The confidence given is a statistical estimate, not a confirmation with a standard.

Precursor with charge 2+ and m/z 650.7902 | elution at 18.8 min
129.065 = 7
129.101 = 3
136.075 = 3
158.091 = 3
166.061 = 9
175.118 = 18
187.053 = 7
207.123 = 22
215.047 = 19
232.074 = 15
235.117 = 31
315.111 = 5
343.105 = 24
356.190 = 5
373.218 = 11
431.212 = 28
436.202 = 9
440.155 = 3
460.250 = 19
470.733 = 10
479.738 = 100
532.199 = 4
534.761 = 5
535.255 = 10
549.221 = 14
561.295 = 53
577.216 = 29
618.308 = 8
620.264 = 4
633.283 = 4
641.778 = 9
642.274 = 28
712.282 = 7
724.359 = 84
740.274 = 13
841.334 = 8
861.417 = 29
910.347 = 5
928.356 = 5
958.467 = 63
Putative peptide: C[Pyro-carbamidomethyl]AQPHYTSPTR
Chance of being right: 75%
Measured neutral mass: 1299.566 Da
Peak identities: 136.08 [imm(Y)] | 158.09 [y1-NH3] | 175.12 [y1] | 187.05 [a2] | 207.12 [internal-PH-CO] | 215.05 [b2] | 235.12 [internal-PH] | 315.11 [a3] | 343.11 [b3] | 356.19 [y3-NH3] | 373.22 [y3] | 431.21 [y7^2] | 440.16 [b4] | 460.25 [y4] | 470.73 [y8-H2O^2] | 479.74 [y8^2] | 534.76 [y9-H2O^2] | 535.26 [y9-NH3^2] | 549.22 [a5] | 561.30 [y5] | 577.22 [b5] | 641.78 [precursor-H2O^2] | 642.27 [precursor-NH3^2] | 712.28 [a6] | 724.36 [y6] | 740.27 [b6] | 861.42 [y7] | 910.35 [b8-H2O] | 928.36 [b8] | 958.47 [y8]

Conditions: Sample origin: Caenorhabditis elegans. Recorded for this sample: material: embryos; treatment: heat stress (26 °C); extract: GFP-Trap immunoprecipitation. The peptides come from proteins digested with trypsin. Spectra were recorded on Orbitrap Exploris 480 using HCD fragmentation.